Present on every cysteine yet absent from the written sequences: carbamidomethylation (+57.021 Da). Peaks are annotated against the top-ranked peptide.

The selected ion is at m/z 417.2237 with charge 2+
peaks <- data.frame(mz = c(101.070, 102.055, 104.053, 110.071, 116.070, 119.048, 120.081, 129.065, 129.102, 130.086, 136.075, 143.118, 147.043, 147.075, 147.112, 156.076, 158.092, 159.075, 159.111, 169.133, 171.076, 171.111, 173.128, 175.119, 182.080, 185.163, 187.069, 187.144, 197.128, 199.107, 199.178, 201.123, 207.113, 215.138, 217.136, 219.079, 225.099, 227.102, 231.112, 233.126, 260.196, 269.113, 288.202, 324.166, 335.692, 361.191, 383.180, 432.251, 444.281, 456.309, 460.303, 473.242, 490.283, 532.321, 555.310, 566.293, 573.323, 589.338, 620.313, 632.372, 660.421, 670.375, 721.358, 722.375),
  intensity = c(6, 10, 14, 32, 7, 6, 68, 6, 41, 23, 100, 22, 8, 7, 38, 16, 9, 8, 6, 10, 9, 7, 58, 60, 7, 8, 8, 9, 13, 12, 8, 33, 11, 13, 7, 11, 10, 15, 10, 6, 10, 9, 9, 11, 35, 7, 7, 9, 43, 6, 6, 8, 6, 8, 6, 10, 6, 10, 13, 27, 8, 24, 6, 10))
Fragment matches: 102.055 immonium E | 129.102 y(1)-H2O+ | 130.086 y(1)-NH3+ | 136.075 immonium Y | 147.112 y(1)+ | 233.126 a(2)+ | 260.196 y(2)+ | 335.692 y(6)++ | 444.281 y(4)+ | 555.310 y(5)-H2O+ | 573.323 y(5)+ | 670.375 y(6)+
Suggested sequence: YPEPSLK
Probability: 95%
Next best: -
Mods: none
Cleavages seen: 5 of 6
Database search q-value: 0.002

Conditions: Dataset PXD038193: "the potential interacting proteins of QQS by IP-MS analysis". The sample is from Arabidopsis thaliana. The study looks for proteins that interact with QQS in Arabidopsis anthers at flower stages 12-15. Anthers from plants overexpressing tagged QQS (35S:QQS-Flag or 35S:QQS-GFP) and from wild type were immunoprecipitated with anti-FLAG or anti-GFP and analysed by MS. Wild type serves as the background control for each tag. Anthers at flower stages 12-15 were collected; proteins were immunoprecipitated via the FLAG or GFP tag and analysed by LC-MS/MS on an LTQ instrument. Conditions of this sample: material: anthers; time: flower stage 12-15; genotype: wild type; extract: anti-FLAG immunoprecipitation. Digested with trypsin. Data were collected with HCD fragmentation on LTQ.